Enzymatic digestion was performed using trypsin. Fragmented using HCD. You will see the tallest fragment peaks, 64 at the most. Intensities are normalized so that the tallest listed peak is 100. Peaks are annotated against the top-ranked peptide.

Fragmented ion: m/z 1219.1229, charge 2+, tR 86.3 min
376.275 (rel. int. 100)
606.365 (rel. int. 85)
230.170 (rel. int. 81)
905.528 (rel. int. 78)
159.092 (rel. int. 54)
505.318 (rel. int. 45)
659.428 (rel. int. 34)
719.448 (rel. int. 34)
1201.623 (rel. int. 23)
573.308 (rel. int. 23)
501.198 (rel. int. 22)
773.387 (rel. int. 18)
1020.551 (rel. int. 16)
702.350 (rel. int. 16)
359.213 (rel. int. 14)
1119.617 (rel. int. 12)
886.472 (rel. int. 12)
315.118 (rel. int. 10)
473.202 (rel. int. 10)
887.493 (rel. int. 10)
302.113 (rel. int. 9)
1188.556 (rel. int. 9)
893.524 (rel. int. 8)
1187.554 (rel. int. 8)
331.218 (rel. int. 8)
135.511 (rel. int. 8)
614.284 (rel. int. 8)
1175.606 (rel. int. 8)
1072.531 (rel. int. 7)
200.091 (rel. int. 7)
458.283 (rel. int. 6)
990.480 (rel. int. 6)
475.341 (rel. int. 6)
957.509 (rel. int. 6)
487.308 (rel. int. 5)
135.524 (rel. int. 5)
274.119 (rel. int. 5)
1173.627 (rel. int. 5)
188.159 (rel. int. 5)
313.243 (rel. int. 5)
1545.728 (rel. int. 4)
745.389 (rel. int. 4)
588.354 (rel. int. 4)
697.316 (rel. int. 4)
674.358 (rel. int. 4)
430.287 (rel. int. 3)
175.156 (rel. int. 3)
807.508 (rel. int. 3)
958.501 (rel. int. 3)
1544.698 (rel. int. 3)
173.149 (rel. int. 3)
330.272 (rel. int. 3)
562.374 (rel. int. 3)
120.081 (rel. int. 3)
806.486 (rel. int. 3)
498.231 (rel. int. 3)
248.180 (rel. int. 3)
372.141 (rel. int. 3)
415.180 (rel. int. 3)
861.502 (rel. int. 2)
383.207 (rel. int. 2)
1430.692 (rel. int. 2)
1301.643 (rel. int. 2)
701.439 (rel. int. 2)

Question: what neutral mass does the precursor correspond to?
Using (m/z − 1.00728) × 2, the mass is 2436.231 Da.

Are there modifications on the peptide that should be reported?
Reportable modification: yes; a TMT 6/10/11-plex tag on the N-terminus and a TMT 6/10/11-plex tag on K18.

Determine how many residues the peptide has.
Length: 18 residues.

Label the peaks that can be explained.
imm(F) 120.081
tag ion 230.170
a1 331.218
b1 359.213
y1 376.275
int(VDEA) 415.180
a2 430.287
b2 458.283
y2 475.341
y3 562.374
b3 573.308
y4 659.428
y10-18^2+ 674.358
b4 702.350
a5 745.389
b5 773.387
y5 806.486
b6 886.472
y6 893.524
b7 957.509
y16^2+ 990.480
b8 1072.531
b9 1187.554
b9 M+1 1188.556
b12 1544.698

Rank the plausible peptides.
(tmt)-EVDEALADDLEDSFPSVK(tmt)
ID confidence: 99%

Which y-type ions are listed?
y1, y2, y3, y4, y5, y6 and y16.